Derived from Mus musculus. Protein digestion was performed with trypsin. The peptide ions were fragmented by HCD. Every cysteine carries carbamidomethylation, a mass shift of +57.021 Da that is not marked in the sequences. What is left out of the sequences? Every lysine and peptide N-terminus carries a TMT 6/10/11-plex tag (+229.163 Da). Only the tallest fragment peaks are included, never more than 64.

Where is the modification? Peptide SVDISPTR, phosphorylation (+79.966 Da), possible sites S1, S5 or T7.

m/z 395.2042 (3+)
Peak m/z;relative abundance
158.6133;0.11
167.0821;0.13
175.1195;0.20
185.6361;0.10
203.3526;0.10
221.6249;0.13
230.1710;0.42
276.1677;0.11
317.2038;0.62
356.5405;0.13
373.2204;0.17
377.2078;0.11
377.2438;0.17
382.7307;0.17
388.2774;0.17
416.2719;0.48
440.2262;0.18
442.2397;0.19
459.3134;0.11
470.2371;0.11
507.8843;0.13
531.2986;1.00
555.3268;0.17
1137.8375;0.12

The site that agrees with y2 at 276.1677 and y3 at 373.2204 is S5 and not T7. The ion evidence from b1 at 317.2038, b2 at 416.2719 and b3 at 531.2986 matches a modified S5 and not a modification on S1. The site turns out to be S5: SVDIS[+79.9663]PTR.

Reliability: 0.99
Peak labels: b3 (531.2986), b1 (317.2038), b2 (416.2719), tag ion (230.1710), y1 (175.1195), y4-H3PO4 (442.2397), y3 (373.2204), y5-H3PO4 (555.3268), a2 (388.2774), y4-H3PO4²⁺ (221.6249), y2 (276.1677)